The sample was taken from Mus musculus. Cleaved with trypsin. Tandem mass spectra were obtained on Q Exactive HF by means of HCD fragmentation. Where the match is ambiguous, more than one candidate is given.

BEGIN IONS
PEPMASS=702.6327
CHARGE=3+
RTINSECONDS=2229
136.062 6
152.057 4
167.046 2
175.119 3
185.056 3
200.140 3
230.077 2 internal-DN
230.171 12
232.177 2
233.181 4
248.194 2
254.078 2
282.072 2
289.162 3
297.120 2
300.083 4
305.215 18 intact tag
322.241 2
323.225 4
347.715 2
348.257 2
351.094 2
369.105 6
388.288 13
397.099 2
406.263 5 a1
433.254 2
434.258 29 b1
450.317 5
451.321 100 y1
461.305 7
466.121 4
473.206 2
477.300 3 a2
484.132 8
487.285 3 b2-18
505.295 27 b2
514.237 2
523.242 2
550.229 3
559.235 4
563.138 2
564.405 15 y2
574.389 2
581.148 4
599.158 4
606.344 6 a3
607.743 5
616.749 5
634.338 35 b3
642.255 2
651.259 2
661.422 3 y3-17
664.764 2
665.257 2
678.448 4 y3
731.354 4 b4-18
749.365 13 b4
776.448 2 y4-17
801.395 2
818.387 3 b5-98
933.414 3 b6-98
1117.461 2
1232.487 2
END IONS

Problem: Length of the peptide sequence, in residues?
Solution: Residue count: 12.

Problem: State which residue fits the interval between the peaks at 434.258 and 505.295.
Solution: Taking the difference yields 71.037, in agreement with alanine (A), residue mass 71.037.

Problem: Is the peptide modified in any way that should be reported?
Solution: Yes. The peptide carries the following: a TMTpro tag on the N-terminus, phosphorylation on S5, phosphorylation on S7 and a TMTpro tag on K12.

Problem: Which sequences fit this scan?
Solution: {"(+304.21)-EAEDS(+79.97)DS(+79.97)DDNIK(+304.21)": "99%"}

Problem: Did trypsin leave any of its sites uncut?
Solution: No missed sites.